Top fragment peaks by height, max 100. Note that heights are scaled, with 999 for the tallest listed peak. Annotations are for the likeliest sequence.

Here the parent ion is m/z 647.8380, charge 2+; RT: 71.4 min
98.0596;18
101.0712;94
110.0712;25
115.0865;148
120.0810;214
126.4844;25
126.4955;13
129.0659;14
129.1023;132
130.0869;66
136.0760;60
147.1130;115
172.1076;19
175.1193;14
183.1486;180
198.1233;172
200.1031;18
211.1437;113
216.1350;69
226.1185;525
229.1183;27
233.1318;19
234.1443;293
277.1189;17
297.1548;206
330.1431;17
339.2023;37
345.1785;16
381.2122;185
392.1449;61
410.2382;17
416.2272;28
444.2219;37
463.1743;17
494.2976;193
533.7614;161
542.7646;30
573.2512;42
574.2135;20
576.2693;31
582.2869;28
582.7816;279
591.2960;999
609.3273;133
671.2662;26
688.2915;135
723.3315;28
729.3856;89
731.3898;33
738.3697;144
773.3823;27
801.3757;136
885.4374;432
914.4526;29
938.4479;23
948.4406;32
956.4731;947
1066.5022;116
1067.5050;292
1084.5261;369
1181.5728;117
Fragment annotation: 147.11 y1 +K; 234.14 y2 +S; 381.21 y3 +F; 494.30 y4 +L; 609.33 y5 +D; 738.37 y6 +E; 885.44 y7 +F; 956.47 y8 +A; 1084.53 y9 +Q; 542.76 y9^2+; 1181.57 y10 +P; 591.30 y10^2+; 211.14 b2 +IP; 339.20 b3 +Q; 410.24 b4 +A; 801.38 b7 +FED; 914.45 b8 +L; 129.10 y1-18; 130.09 y1-17; 216.14 y2-18; 938.45 y8-18; 1066.50 y9-18; 1067.51 y9-17; 533.76 y9-18^2+; 582.29 y10-18^2+; 582.78 y10-17^2+; 183.15 a2; 773.38 a7; 172.11 internal-QA-28; 198.12 internal-PQ-28; 200.10 internal-QA; 226.12 internal-PQ; 229.12 internal-DL; 277.12 internal-FE; 297.15 internal-PQA; 392.14 internal-FED; 444.22 internal-PQAF; 688.29 internal-PQAFED; 101.07 Q immonium; 120.08 F immonium
Candidate peptides:
1) IPQAFEDLFSK | 99%
Formula: C61H91N13O18 | Share of listed intensity explained: 91% | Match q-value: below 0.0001 | Residues whose order the peaks leave open: none

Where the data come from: The material is from Sordaria macrospora. The sample: strain: R19027 (wild type); genotype: wild type; genome: PRJNA391581; material: mycelium; time: 7 days; medium: BMM liquid medium; method: trypsin digestion, pH 8. Cleavage enzyme: trypsin.